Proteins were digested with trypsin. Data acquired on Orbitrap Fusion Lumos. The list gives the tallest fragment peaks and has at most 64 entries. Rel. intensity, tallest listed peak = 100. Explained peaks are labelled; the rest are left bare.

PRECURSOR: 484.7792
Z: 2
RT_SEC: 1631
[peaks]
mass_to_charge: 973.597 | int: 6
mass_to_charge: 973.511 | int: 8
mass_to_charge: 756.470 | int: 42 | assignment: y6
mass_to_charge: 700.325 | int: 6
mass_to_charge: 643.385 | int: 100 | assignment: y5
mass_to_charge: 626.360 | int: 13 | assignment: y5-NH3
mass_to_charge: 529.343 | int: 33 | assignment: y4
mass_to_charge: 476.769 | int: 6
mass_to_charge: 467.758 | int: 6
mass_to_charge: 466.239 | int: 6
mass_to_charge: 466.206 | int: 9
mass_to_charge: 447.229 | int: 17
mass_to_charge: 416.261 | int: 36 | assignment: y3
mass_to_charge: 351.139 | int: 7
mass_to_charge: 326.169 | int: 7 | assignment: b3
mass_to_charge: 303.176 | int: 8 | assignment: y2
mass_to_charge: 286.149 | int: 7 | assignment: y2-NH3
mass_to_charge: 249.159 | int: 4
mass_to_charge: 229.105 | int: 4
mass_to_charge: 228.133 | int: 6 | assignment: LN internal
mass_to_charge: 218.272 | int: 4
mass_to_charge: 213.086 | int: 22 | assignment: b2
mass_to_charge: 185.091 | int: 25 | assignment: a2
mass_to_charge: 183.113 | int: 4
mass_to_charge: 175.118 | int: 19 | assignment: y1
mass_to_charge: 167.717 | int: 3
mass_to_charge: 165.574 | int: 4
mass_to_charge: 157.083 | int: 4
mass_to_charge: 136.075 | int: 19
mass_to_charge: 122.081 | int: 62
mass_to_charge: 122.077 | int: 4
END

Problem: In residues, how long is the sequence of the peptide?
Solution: Number of residues: 8.

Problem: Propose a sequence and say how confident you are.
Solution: DPLNILQR
Estimated confidence: 99%
Runners-up: none close

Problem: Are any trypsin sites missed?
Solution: No site was missed.

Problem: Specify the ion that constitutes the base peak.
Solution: mz=643.385; ion=y5; description=the last 5 residues (NILQR), charge 1+

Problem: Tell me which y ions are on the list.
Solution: y1, y2, y3, y4, y5 and y6.